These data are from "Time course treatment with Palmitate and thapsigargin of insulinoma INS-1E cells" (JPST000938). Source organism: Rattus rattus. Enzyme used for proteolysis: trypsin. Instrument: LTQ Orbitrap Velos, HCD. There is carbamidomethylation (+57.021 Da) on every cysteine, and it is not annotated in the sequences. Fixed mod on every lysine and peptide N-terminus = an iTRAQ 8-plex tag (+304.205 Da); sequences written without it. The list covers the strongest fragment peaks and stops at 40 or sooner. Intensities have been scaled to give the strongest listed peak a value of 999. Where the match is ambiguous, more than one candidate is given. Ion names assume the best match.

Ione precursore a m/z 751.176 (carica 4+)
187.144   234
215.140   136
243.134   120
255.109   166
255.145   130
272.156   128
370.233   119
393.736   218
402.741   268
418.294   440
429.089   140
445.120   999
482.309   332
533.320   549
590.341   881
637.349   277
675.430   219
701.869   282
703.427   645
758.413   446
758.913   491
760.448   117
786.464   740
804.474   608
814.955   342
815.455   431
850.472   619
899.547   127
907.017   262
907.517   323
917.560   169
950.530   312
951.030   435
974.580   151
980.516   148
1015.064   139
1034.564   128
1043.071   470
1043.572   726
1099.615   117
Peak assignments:
482.309,y4
370.233,y6++
637.349,y10++
701.869,y11++
758.413,y12++
814.955,y13++
850.472,y14++
907.017,y15++
950.530,y16++
1043.071,y18++
1099.615,y19++
418.294,b1
533.320,b2
590.341,b3
703.427,b4
804.474,b5
917.560,b6
974.580,b7
255.145,y2-NH3
980.516,y8-NH3
1034.564,y18-NH3++
786.464,b5-H2O
899.547,b6-H2O
675.430,a4
187.144,int IT-CO
215.140,int IT
243.134,int LE
272.156,int GIT
758.913,y12++ M+1
815.455,y13++ M+1
907.517,y15++ M+1
951.030,y16++ M+1
1043.572,y18++ M+1
Potential peptides:
1. IDGITIGQSLAILEYLEETRPIPR 99%
Modified residues: only the fixed ones | Calculated monoisotopic mass: 3000.6802 Da | Explained intensity: 85% | Backbone bonds with an ion: 16 of 23 | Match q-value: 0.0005 | Protein match: Maleylacetoacetate isomerase (Gstz1, P57113) | Location: 64-87